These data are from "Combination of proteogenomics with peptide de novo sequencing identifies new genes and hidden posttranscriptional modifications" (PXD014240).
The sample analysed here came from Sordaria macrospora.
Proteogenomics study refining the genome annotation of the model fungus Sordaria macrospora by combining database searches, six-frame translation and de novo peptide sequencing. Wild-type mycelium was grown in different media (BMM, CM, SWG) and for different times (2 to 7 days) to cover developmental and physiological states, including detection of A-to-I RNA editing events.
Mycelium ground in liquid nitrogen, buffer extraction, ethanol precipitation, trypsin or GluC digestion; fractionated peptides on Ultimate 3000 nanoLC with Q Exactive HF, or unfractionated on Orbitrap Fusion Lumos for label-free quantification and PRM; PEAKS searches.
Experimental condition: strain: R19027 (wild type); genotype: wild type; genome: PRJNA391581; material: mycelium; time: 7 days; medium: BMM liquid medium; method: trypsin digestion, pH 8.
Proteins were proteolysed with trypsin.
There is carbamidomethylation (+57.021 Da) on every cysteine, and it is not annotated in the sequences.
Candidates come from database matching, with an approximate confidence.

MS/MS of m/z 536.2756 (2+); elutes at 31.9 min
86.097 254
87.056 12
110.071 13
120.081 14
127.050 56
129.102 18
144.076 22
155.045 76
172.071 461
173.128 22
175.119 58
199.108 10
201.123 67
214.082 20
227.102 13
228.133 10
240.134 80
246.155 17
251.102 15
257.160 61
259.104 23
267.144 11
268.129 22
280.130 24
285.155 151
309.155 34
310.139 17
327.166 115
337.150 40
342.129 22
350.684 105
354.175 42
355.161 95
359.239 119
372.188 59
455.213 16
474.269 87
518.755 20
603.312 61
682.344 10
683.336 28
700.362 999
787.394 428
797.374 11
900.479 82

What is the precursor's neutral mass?
That works out to 1070.537 Da: (m/z − 1.00728) × 2.

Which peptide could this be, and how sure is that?
1. GNLSPEDLAR (confidence 99%)

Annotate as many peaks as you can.
imm L/I 86.097, imm N 87.056, a2 144.076, b2-NH3 155.045, b2 172.071, internal-LS-CO 173.128, y1 175.119, internal-PE-CO 199.108, internal-LS 201.123, internal-PE 227.102, internal-NL 228.133, y2 246.155, a3 257.160, b3-H2O 267.144, b3-NH3 268.129, b3 285.155, internal-PED 342.129, y6++ 350.684, b4-H2O 354.175, b4-NH3 355.161, y3 359.239, b4 372.188, internal-PEDL 455.213, y4 474.269, y5 603.312, y6-H2O 682.344, y6-NH3 683.336, y6 700.362, y7 787.394, y8 900.479

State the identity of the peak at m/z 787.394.
The ion y7 accounts for m/z 787.394: the last 7 residues (SPEDLAR), charge 1+.

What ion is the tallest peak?
Identity of m/z 700.362: y6 - the last 6 residues (PEDLAR), charge 1+.